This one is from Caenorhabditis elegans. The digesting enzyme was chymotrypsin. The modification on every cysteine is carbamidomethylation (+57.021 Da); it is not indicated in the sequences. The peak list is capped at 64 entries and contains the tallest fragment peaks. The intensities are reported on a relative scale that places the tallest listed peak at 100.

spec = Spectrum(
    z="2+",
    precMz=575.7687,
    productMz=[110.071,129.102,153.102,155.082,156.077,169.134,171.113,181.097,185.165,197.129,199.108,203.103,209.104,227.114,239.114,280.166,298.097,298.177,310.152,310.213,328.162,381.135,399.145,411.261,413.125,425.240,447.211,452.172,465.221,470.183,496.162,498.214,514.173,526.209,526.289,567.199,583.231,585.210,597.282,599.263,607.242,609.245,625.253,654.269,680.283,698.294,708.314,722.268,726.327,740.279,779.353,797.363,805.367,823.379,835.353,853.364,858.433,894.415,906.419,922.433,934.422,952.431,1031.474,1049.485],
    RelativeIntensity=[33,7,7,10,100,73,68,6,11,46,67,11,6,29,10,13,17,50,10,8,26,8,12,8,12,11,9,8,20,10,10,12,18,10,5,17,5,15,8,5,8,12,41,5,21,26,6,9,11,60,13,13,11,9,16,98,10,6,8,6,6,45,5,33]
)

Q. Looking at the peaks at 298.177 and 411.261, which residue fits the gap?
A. Peak-to-peak difference 113.084; matches leucine or isoleucine (L/I), residue mass 113.084.

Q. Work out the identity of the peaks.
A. 156.077 = y1 +H, 227.114 = y2 +A, 328.162 = y3 +T, 465.221 = y4 +H, 625.253 = y5 +C, 740.279 = y6 +D, 853.364 = y7 +L, 952.431 = y8 +V, 1049.485 = y9 +P, 199.108 = b2 +TP, 298.177 = b3 +V, 411.261 = b4 +L, 526.289 = b5 +D, 823.379 = b7 +CH, 209.104 = y2-H2O, 310.152 = y3-H2O, 447.211 = y4-H2O, 607.242 = y5-H2O, 722.268 = y6-H2O, 835.353 = y7-H2O, 934.422 = y8-H2O, 1031.474 = y9-H2O, 181.097 = b2-H2O, 280.166 = b3-H2O, 805.367 = b7-H2O, 906.419 = b8-H2O, 171.113 = a2, 169.134 = int(PV-CO), 197.129 = int(PV), 239.114 = int(HT), 298.097 = int(CH), 310.213 = int(PVL), 381.135 = int(CHT-H2O), 399.145 = int(CHT), 413.125 = int(DCH), 425.240 = int(PVLD), 470.183 = int(CHTA), 514.173 = int(DCHT), 526.209 = int(LDCH), 110.071 = Imm-H

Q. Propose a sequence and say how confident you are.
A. TPVLDCHTAH (prob. 0.99)

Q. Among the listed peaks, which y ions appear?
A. y1, y2, y3, y4, y5, y6, y7, y8 and y9.